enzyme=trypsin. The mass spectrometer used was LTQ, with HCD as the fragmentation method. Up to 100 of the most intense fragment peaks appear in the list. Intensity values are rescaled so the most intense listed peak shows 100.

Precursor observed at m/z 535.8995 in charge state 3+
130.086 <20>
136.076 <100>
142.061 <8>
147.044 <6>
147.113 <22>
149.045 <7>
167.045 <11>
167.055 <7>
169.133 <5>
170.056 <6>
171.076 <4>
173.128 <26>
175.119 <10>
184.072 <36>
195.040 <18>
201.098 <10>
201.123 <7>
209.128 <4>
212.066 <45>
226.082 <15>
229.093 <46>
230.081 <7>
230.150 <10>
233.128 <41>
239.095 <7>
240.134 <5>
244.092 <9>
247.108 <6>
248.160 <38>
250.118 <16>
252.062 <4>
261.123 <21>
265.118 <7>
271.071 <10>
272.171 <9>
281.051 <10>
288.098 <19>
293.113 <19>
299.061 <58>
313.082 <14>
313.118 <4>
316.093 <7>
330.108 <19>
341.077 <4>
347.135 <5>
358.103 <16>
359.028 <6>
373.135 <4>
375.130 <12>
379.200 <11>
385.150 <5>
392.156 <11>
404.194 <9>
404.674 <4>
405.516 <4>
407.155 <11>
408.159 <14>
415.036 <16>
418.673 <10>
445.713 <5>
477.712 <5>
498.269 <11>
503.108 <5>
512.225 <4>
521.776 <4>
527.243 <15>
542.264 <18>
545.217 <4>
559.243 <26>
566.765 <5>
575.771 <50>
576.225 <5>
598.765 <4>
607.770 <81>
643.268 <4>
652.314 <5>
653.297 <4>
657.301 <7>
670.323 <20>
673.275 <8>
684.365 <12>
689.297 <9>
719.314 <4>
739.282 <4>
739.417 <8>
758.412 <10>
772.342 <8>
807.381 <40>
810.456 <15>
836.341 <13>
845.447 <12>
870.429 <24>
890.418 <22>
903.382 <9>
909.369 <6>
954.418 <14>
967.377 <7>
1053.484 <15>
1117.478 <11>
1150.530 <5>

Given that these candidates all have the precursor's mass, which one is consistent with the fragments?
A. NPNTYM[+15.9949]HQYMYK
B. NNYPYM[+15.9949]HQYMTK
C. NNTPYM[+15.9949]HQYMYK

Best fit: B

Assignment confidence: 99%
Peak assignments: 136.076: Imm-Y | 607.770: y_9++ | 575.771: y_9-CH4SO++ | 229.093: b_2 | 212.066: b_2-NH3 | 807.381: y_6 | 248.160: y_2 | 559.243: y_8++ | 147.113: y_1 | 890.418: y_7-CH4SO | 130.086: y_1-NH3 | 670.323: y_5 | 542.264: y_4 | 1053.484: y_8-CH4SO | 527.243: y_8-CH4SO++ | 954.418: y_7 | 408.159: int. PYM[+15.9949] | 836.341: int. PYM[+15.9949]HQY | 375.130: b_3-NH3 | 379.200: y_3 | 1117.478: y_8 | 392.156: b_3 | 201.098: a_2 | 230.150: y_2-H2O | 689.297: y_10++ | 404.194: y_6++ | 673.275: int. PYM[+15.9949]HQ | 657.301: y_10-CH4SO++ | 445.713: y_7-CH4SO++ | 477.712: y_7++ | 652.314: y_5-H2O | 1150.530: y_9-CH4SO | 576.225: int. YM[+15.9949]HQ | 405.516: y_9+++ | 598.765: y_9-H2O++ | 653.297: y_5-NH3 | 545.217: int. PYM[+15.9949]H